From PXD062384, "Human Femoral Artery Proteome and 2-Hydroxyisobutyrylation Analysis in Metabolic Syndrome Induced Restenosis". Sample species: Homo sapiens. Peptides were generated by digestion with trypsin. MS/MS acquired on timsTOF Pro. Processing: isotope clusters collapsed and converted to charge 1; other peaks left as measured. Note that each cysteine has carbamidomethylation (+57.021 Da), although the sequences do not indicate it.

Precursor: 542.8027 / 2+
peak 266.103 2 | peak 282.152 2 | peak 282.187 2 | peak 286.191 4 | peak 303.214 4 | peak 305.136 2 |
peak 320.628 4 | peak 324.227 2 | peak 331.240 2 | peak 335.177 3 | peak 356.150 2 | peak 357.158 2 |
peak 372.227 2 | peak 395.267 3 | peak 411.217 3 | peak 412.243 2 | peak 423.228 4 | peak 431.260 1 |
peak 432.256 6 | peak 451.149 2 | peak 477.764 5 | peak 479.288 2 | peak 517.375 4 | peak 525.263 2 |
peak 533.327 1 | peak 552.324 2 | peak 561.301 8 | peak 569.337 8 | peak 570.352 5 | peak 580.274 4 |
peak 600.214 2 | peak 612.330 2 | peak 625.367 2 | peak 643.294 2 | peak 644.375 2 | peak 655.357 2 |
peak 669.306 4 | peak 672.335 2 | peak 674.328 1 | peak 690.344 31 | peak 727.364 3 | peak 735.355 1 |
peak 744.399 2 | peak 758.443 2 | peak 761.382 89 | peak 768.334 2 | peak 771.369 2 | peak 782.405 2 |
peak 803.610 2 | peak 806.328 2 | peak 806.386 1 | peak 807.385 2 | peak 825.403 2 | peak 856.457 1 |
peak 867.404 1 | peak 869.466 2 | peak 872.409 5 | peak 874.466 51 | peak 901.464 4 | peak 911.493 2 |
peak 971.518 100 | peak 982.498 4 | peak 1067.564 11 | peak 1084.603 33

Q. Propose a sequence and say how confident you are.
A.
#1 LPLAEEEKR, probability 99%

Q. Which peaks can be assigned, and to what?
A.
y2-NH3+ 286.191
y2+ 303.214
b3+ 324.227
b4+ 395.267
y3+ 432.256
y4+ 561.301
PLAEEE internal 669.306
y5-H2O+ 672.335
y5+ 690.344
y6+ 761.382
y7-H2O+ 856.457
y7+ 874.466
y8+ 971.518
precursor+ 1084.603

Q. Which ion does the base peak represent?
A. The ion observed at m/z 971.518 is y8+. It represents the last 8 residues (PLAEEEKR), charge 1+.